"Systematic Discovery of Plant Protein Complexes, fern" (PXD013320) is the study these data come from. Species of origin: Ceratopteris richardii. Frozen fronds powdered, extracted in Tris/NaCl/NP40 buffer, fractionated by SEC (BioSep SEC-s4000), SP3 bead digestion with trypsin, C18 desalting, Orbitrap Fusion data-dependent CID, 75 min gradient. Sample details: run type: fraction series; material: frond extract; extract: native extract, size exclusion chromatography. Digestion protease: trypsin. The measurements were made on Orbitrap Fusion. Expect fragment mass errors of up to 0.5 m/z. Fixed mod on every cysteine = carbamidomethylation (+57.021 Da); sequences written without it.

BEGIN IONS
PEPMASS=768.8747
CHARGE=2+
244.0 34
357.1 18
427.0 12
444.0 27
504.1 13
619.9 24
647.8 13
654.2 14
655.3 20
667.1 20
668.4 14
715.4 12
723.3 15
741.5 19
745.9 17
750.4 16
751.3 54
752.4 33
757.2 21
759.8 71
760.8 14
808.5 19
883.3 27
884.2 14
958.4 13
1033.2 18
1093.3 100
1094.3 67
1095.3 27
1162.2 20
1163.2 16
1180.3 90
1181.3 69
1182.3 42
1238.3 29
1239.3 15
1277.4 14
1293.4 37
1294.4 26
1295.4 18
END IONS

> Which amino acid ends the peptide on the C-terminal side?
Leucine or isoleucine, L/I.

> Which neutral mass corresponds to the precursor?
Result 1535.735 Da; calc: (m/z − 1.00728) × 2.

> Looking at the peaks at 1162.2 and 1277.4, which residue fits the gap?
With a residue mass of 115.0, aspartate (D) matches the gap of 115.2.

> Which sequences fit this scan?
DQISPLSEYEDKL - firm

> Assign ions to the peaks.
244.0: b2, 357.1: b3 or y3-H2O, 427.0: b4-NH3, 444.0: b4, 504.1: y4, 654.2: b6, 667.1: y5, 723.3: b7-H2O, 759.8: precursor-H2O(2+), 883.3: y7, 884.2: y7 isotope, 1033.2: b9, 1093.3: y9, 1094.3: y9 isotope, 1162.2: b10, 1163.2: b10 isotope, 1180.3: y10, 1181.3: y10 isotope, 1277.4: b11, 1293.4: y11, 1294.4: y11 isotope

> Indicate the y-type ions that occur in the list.
y4, y5, y7, y9, y10 and y11.